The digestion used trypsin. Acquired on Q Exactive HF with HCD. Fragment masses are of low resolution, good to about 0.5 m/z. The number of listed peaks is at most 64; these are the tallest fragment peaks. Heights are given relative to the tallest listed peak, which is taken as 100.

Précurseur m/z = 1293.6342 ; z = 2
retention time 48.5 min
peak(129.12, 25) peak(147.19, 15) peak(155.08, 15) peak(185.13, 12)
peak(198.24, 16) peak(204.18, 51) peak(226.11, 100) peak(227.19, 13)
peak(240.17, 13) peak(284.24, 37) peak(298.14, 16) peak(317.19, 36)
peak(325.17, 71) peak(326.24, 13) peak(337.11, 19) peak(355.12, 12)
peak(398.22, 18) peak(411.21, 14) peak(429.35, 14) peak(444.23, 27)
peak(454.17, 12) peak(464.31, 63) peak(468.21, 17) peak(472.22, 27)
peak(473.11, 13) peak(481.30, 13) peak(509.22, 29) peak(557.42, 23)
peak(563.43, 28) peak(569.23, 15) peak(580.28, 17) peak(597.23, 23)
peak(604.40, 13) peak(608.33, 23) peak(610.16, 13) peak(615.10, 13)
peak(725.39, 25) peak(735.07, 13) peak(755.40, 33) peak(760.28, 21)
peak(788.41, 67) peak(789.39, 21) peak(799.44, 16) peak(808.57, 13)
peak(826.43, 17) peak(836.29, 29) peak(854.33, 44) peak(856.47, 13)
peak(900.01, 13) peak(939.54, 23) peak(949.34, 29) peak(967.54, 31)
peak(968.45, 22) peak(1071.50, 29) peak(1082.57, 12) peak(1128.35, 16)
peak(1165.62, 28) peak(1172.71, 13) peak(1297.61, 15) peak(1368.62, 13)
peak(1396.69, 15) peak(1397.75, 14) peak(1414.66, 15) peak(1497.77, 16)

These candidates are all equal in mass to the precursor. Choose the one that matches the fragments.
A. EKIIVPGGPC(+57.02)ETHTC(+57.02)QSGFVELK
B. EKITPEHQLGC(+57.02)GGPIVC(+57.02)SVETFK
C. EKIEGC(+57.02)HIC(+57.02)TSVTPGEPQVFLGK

C; EKIEGC(+57.02)HIC(+57.02)TSVTPGEPQVFLGK.

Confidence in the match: 99%
Fragment ions:
m/z 147.19: y1
m/z 204.18: y2
m/z 317.19: y3
m/z 464.31: y4
m/z 563.43: y5
m/z 788.41: y7
m/z 1071.50: y10
m/z 1172.71: y11
m/z 557.42: b5
m/z 854.33: b7
m/z 967.54: b8
m/z 1414.66: b12
m/z 129.12: y1-H2O
m/z 240.17: b2-H2O
m/z 836.29: b7-H2O
m/z 949.34: b8-H2O
m/z 1297.61: b11-H2O
m/z 1396.69: b12-H2O
m/z 1497.77: b13-H2O
m/z 472.22: a4
m/z 826.43: a7
m/z 939.54: a8
m/z 789.39: y7 isotope
m/z 968.45: b8 isotope
m/z 1397.75: b12-H2O isotope